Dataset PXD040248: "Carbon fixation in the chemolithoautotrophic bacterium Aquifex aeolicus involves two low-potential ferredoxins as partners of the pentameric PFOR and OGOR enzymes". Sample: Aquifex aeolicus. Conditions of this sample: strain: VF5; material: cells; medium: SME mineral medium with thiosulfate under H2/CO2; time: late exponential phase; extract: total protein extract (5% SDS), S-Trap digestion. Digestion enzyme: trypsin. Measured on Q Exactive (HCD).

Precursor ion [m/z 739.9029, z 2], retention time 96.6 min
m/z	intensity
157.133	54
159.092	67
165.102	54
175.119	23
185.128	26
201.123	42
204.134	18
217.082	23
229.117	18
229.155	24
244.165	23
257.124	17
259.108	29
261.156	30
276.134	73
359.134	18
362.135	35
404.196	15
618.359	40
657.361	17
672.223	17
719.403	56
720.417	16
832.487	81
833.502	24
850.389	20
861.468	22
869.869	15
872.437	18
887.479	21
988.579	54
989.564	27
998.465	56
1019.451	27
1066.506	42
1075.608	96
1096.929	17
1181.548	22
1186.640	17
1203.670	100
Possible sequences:
  FQQSGVLTTTLAGR [firm]
Chemical formula: C64H107N19O21
Monoisotopic mass: 1477.7889 Da
Error: +1.6 ppm
Share of listed intensity explained: 50%
Backbone bonds with an ion: 7 of 13
Protein match: Flagellar L-ring protein (flgH, O67609)
Protein's organism: Aquifex aeolicus
Neutral mass: 1477.791 Da
Interpreted peaks: 157.13: internal-LA-28; 175.12: y1; 185.13: internal-LA; 257.12: internal-QQ; 259.11: b2-17; 276.13: b2; 404.20: b3; 618.36: y6; 657.36: y13-18^2+; 719.40: y7; 832.49: y8; 988.58: y10; 1075.61: y11; 1186.64: y12-17; 1203.67: y12